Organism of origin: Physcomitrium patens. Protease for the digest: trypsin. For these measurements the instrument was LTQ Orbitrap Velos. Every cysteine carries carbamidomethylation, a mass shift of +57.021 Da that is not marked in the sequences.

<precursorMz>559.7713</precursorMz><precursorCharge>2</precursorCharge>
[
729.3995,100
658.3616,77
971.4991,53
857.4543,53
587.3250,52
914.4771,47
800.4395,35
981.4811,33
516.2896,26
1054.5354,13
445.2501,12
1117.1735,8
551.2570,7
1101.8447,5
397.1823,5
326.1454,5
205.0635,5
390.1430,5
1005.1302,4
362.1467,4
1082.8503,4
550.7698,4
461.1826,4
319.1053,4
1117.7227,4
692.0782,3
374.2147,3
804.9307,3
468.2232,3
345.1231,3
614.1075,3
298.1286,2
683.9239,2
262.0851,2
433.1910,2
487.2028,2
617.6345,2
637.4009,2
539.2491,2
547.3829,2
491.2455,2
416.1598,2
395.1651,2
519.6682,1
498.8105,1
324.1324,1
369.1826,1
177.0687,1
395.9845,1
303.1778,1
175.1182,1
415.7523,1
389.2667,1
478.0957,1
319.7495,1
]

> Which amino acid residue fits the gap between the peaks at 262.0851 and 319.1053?
The step is 57.0202; glycine (G) has residue mass 57.0215 and matches it.

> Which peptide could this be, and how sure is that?
M(ox)GGGAAAAAAAAGR
Confidence in the match: 99%

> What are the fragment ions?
{"y1": 175.1182, "a2": 177.0687, "b2": 205.0635, "b3": 262.0851, "y3": 303.1778, "b4": 319.1053, "b5-64": 326.1454, "a5": 362.1467, "y4": 374.2147, "b5": 390.1430, "b6-64": 397.1823, "y5": 445.2501, "b6": 461.1826, "y6": 516.2896, "parent-18(2+)": 550.7698, "parent-17(2+)": 551.2570, "y7": 587.3250, "y8": 658.3616, "y9": 729.3995, "y10": 800.4395, "y11": 857.4543, "y12": 914.4771, "y13": 971.4991}

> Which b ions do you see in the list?
b2, b3, b4, b5 and b6.

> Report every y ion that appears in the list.
y1, y3, y4, y5, y6, y7, y8, y9, y10, y11, y12 and y13.